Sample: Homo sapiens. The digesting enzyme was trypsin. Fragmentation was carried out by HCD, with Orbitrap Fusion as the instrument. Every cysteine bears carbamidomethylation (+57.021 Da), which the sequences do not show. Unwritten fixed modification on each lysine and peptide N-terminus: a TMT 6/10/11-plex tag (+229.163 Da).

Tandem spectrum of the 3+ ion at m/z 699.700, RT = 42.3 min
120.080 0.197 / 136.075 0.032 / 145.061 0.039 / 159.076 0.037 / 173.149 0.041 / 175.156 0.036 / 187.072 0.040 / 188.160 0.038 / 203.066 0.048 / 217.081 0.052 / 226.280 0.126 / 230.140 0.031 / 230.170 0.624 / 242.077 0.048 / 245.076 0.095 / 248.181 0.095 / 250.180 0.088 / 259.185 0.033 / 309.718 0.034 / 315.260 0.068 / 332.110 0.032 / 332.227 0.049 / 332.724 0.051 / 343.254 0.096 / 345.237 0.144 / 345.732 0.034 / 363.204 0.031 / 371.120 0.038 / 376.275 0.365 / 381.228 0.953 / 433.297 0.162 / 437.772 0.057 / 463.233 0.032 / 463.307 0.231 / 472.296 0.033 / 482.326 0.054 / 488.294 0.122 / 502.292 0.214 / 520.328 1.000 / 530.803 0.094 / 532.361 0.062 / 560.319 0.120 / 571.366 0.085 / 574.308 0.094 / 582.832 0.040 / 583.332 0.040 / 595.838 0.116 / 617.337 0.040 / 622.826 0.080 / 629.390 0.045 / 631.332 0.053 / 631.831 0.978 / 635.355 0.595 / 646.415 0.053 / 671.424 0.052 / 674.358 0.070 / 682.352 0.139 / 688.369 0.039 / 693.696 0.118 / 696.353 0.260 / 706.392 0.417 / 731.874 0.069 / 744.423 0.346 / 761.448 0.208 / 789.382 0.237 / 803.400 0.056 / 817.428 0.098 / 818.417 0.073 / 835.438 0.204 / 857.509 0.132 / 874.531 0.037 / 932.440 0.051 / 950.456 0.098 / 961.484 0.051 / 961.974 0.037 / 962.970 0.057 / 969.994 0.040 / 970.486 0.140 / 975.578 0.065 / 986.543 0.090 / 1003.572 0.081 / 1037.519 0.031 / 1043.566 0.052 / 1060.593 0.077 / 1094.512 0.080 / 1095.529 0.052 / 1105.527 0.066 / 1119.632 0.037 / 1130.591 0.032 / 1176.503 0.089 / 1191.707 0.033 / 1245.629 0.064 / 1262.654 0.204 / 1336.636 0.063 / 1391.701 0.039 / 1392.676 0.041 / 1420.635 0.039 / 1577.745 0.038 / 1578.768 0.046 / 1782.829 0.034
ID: LRFDIEGSDEADGSK, near certain, 99%
Modified residues: only the fixed ones | Elemental formula: C84[13C]8H147N21[15N]2O32 | Calculated mass: 2096.0792 Da | Intensity explained: 76% | Backbone bonds with an ion: 14 of 14 | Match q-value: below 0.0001 | Protein's organism: Homo sapiens | Residues whose order the peaks leave open: none
Peak annotations: 120.08 [Imm-F] | 145.06 [internal-GS] | 159.08 [internal-EG-CO] | 187.07 [internal-EG] | 203.07 [internal-SD] | 217.08 [internal-DE-CO] | 230.17 [whole tag] | 245.08 [internal-DE] | 250.18 [b2^2+] | 315.26 [a1] | 332.11 [internal-SDE] | 343.25 [b1] | 376.28 [y1] | 381.23 [b4^2+] | 437.77 [b5^2+] | 463.31 [y2] | 482.33 [b2-NH3] | 502.29 [b6^2+] | 520.33 [y3] | 530.80 [b7^2+] | 617.34 [y4-H2O] | 622.83 [b9-H2O^2+] | 629.39 [b3-NH3] | 631.83 [b9^2+] | 635.36 [y4] | 646.42 [b3] | 693.70 [p-H2O^3+] | 696.35 [b10^2+] | 706.39 [y5] | 731.87 [b11^2+] | 744.42 [b4-NH3] | 761.45 [b4] | 789.38 [b12^2+] | 817.43 [y6-H2O] | 818.42 [y6-NH3] | 835.44 [y6] | 857.51 [b5-NH3] | 874.53 [b5] | 932.44 [y7-H2O] | 950.46 [y7] | 975.58 [a6] | 986.54 [b6-NH3] | 1003.57 [b6] | 1043.57 [b7-NH3] | 1060.59 [b7] | 1094.51 [y9] | 1130.59 [b8-NH3] | 1245.63 [b9-NH3] | 1262.65 [b9] | 1336.64 [y11] | 1391.70 [b10] | 1577.75 [b12]